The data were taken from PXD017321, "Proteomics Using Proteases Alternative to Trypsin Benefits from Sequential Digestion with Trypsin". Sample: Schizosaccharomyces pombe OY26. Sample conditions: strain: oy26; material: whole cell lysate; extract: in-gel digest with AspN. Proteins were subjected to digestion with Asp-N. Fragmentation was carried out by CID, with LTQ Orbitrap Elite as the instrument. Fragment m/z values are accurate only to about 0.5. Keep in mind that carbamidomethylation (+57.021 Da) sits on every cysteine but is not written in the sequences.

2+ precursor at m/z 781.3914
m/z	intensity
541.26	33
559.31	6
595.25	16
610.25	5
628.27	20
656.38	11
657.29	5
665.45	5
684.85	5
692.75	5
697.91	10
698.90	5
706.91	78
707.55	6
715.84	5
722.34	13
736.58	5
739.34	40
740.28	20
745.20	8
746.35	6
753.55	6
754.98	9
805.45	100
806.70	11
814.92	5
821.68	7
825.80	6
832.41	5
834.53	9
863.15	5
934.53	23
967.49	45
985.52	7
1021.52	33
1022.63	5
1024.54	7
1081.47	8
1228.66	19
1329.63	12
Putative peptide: DPTNLSEPIGGFTTL
Estimated probability: 0.99
Mods: none | Molecular formula: C69H108N16O25 | Calculated monoisotopic mass: 1560.7672 Da | Precursor mass error: +0.7 ppm | Share of listed intensity explained: 58% | Species: Schizosaccharomyces pombe | Measured neutral mass: 1560.768 Da | Order taken from the database: D1-L5, P8-I9, T14-L15
Interpreted peaks: 805.45 -> y8, 967.49 -> b9, 739.34 -> b7-H2O, 1021.52 -> y10, 541.26 -> b5, 934.53 -> y9, 628.27 -> b6, 1228.66 -> b12, 595.25 -> y6, 1329.63 -> b13, 1081.47 -> b11, 1024.54 -> b10, 1022.63 -> y10 isotope, 610.25 -> b6-H2O